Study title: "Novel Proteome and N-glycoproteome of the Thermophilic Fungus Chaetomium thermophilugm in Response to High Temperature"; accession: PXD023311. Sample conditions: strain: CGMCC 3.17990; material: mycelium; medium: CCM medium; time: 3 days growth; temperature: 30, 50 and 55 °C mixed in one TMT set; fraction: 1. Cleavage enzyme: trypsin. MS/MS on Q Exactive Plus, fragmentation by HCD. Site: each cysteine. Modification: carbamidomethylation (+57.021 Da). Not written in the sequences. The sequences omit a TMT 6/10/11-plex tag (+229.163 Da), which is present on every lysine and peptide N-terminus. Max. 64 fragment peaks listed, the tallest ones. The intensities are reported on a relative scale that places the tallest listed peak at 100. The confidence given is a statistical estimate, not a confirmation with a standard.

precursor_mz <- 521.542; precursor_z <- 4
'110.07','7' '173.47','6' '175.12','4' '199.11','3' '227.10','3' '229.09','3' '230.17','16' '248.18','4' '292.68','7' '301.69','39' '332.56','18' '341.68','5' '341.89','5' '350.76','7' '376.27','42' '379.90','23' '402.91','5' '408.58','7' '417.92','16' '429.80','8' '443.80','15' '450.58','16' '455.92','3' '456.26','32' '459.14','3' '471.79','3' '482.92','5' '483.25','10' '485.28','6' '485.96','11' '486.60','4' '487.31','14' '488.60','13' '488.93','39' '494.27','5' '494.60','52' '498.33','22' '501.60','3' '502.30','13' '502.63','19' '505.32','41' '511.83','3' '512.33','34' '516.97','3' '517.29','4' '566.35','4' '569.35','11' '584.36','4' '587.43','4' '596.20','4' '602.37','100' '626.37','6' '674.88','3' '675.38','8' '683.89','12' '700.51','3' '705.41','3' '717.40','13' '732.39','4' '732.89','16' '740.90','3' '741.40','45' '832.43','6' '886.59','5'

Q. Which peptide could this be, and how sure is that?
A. KIWHNNDDPEK
Posterior probability: 99%
Alternative assignments: none

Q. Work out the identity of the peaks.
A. 110.07 (H immonium), 199.11 (PE-CO internal), 227.10 (PE internal), 229.09 (NN internal), 230.17 (intact tag), 292.68 (y3-H2O^2), 301.69 (y3^2), 341.89 (b4^3), 350.76 (b2^2), 376.27 (y1), 379.90 (b5^3), 417.92 (b6^3), 443.80 (b3^2), 456.26 (b7^3), 459.14 (NNDD internal), 487.31 (y2-H2O), 494.60 (b8^3), 505.32 (y2), 512.33 (b4^2), 517.29 (p-NH3^4), 569.35 (b5^2), 584.36 (y3-H2O), 587.43 (b1), 602.37 (y3), 626.37 (b6^2), 674.88 (b7-H2O^2), 683.89 (b7^2), 700.51 (b2), 717.40 (y4), 732.39 (b8-H2O^2), 732.89 (b8-NH3^2), 741.40 (b8^2), 832.43 (y5), 886.59 (b3)